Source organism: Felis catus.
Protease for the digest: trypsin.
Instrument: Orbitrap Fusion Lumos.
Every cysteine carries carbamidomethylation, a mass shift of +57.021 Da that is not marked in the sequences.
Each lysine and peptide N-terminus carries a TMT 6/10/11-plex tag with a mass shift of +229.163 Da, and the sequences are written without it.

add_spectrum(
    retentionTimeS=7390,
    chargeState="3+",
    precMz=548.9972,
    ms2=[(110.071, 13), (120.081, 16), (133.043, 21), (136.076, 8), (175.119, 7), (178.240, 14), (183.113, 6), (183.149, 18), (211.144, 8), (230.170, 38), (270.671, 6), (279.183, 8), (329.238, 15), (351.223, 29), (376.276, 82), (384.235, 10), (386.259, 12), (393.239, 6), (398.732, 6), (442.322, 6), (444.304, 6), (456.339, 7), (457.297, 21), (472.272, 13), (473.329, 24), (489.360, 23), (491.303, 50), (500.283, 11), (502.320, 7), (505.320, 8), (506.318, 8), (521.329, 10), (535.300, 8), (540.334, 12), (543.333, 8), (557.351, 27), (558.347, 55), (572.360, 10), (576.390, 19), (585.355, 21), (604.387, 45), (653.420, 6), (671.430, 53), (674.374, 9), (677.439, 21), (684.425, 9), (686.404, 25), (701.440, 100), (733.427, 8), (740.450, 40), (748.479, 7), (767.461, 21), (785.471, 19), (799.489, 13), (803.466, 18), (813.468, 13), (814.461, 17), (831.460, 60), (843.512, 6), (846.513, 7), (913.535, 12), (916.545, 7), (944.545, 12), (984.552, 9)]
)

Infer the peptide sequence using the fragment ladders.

Precursor record: m/z 548.9972 | charge 3+ | neutral mass 1643.970 Da.

y series from the C-terminal end, starting value H2O + H+ (19.018):
y1 376.276: +357.258 = K(+229.16)
y2 491.303: +115.027 = D
y3 604.387: +113.084 = L/I
y4 701.440: +97.053 = P
What is left from the last y ion to MH+: 943.54 = a stretch that the mass alone does not identify

The b-ion series, read from the N-terminus, with a start of 1.007 (one proton):
b1 329.238: +328.231 = V with the terminal +229.16
b2 457.297: +128.059 = Q
b3 558.347: +101.050 = T
b4 671.430: +113.083 = L/I
b5 831.460: +160.030 = C(+57.02)
b6 944.545: +113.085 = L/I

For the matched peptide, VQTLCLPLDK, the calculated mass is 1643.969 Da. The masses do not tell L from I, so that choice is not read from the ladders.

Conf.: 99%
Assigned peaks: {"133.043": "Imm-C(cam)", "183.149": "int LP-CO", "211.144": "int LP", "230.170": "whole tag", "329.238": "b1+", "351.223": "y4++", "376.276": "y1+", "457.297": "b2+", "491.303": "y2+", "540.334": "b3-H2O+", "558.347": "b3+", "604.387": "y3+", "653.420": "b4-H2O+", "671.430": "b4+", "701.440": "y4+", "803.466": "a5+", "831.460": "b5+", "916.545": "a6+", "944.545": "b6+"}